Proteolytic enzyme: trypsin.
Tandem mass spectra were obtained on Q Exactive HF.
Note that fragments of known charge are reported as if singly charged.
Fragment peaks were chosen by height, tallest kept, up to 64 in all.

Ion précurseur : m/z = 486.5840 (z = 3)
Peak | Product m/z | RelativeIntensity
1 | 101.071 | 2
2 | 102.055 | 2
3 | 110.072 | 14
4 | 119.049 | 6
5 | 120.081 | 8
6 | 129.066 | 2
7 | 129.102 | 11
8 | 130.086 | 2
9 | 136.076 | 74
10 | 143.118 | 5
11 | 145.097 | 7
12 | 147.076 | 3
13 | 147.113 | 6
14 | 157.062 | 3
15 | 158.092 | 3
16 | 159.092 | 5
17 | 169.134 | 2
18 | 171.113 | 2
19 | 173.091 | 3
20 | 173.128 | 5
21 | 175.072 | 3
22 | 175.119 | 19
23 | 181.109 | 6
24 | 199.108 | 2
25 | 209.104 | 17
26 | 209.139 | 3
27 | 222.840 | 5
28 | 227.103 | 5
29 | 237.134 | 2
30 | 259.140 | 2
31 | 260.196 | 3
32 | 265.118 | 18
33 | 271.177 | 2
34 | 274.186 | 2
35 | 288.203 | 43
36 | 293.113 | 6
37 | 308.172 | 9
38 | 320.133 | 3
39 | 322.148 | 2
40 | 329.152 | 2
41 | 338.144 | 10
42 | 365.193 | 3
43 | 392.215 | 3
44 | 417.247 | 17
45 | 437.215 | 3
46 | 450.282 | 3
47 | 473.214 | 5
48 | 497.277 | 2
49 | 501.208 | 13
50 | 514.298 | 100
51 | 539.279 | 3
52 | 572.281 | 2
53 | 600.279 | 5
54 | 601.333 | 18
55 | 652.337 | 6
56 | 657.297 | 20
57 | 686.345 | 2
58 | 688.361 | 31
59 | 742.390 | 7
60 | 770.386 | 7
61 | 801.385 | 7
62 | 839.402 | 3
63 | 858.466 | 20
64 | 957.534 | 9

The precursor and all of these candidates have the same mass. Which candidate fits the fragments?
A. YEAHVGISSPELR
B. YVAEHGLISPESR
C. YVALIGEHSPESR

A, that is, YEAHVGISSPELR. Ion matches (b and y): 14 for A, 7 for B and 1 for C.

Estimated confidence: 0.99
Assignments: 102.055: imm E, 110.072: imm H, 136.076: imm Y, 143.118: internal GI-CO, 147.076: internal SS-CO, 157.062: internal SS-H2O, 158.092: y1-NH3, 171.113: internal GI, 175.072: internal SS, 175.119: y1, 181.109: internal AH-CO, 199.108: internal PE-CO, 209.104: internal AH, 209.139: internal HV-CO, 227.103: internal PE, 237.134: internal HV, 265.118: a2, 271.177: y2-NH3, 288.203: y2, 293.113: b2, 308.172: internal AHV, 320.133: internal EAH-H2O, 329.152: b6++, 338.144: internal EAH, 365.193: internal AHVG, 417.247: y3, 437.215: internal EAHV, 473.214: a4, 497.277: y4-NH3, 501.208: b4, 514.298: y4, 572.281: a5, 600.279: b5, 601.333: y5, 657.297: b6, 688.361: y6, 742.390: a7, 770.386: b7, 839.402: b8-H2O, 858.466: y8, 957.534: y9